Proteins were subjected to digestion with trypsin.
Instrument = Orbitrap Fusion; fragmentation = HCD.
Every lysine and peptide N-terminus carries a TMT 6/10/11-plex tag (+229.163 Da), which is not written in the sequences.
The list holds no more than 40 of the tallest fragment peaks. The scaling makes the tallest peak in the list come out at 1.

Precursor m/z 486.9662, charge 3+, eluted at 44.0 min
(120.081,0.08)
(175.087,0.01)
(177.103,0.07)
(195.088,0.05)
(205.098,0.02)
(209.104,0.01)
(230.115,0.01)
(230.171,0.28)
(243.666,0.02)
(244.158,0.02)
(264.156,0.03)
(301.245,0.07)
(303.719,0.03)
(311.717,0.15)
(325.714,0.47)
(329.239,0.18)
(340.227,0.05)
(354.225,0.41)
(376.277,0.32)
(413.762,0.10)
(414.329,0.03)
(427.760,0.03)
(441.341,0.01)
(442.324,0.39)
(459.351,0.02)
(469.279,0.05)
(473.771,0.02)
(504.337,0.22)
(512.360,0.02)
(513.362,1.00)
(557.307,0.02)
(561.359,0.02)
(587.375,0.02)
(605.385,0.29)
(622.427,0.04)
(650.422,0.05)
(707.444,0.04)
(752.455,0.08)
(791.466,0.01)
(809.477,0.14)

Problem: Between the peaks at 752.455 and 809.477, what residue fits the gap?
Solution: Gap: 57.022 | Match: glycine (G) | Residue mass: 57.021

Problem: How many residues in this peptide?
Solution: 9 residues long.

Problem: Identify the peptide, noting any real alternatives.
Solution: VLAHGFTQK, probability 0.99

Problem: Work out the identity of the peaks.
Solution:
imm(F) 120.081
GF-CO internal 177.103
HG internal 195.088
GF internal 205.098
AH internal 209.104
TQ internal 230.115
cleaved tag 230.171
y2-NH3++ 244.158
a1 301.245
b4++ 325.714
b1 329.239
b5++ 354.225
y1 376.277
a2 414.329
b6++ 427.760
b2 442.324
b7-H2O++ 469.279
y6++ 473.771
y2 504.337
b3 513.362
y3-H2O 587.375
y3 605.385
a4 622.427
b4 650.422
b5 707.444
y4 752.455
y5-H2O 791.466
y5 809.477

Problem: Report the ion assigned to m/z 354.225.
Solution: At m/z 354.225 the ion is b5++, which denotes the first 5 residues (VLAHG), charge 2+.

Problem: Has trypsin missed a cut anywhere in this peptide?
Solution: No.

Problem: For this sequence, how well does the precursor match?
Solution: Error in ppm: +0.5 (calculated m/z 486.9660).